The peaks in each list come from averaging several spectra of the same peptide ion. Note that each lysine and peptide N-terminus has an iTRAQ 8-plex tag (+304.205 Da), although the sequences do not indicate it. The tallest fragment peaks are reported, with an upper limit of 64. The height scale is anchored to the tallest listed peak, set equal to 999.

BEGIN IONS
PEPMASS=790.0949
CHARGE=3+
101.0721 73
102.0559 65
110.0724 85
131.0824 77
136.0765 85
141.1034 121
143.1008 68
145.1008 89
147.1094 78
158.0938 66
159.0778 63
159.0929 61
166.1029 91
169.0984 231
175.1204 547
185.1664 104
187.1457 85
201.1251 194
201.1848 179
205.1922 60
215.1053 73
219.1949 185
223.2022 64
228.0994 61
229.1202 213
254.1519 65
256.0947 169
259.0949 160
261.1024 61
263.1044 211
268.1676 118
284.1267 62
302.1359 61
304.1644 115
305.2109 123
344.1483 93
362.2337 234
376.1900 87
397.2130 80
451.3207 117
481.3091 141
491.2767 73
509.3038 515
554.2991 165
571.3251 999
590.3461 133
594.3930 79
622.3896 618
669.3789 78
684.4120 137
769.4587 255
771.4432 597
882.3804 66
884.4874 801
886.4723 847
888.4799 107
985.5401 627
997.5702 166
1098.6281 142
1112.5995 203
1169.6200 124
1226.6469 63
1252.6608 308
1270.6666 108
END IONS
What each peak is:
* 175.12 = y1
* 304.16 = y2
* 571.33 = y5
* 684.41 = y6
* 771.44 = y7
* 886.47 = y8
* 985.54 = y9
* 1098.63 = y10
* 362.23 = b1
* 509.30 = b2
* 622.39 = b3
* 769.46 = b4
* 884.49 = b5
* 997.57 = b6
* 1112.60 = b7
* 1169.62 = b8
* 1270.67 = b9
* 158.09 = y1-NH3
* 229.12 = y4-NH3 2+
* 554.30 = y5-NH3
* 1252.66 = b9-H2O
* 481.31 = a2
* 594.39 = a3
* 131.08 = int. GT-CO
* 141.10 = int. PA-CO
* 159.08 = int. GT
* 169.10 = int. PA
* 201.13 = int. SL
* 215.11 = int. VD
* 263.10 = int. FD
* 268.17 = int. PAV
* 284.13 = int. VDS-H2O
* 302.14 = int. VDS
* 344.15 = int. DLD
* 376.19 = int. LFD
* 397.21 = int. PAVE
* 102.06 = Imm-E
* 305.21 = whole tag
Peptide: GFLFDLDGTLVDSLPAVER
Confidence: confident, 99%
Could also be: n/a
PTMs: only the fixed ones
Explained intensity: 80%
From protein: Hexitol phosphatase A (hxpA, P77625)
Order not shown by the fragments: P15-V17

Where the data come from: The specimen is from Escherichia coli. The fragmentation method was HCD.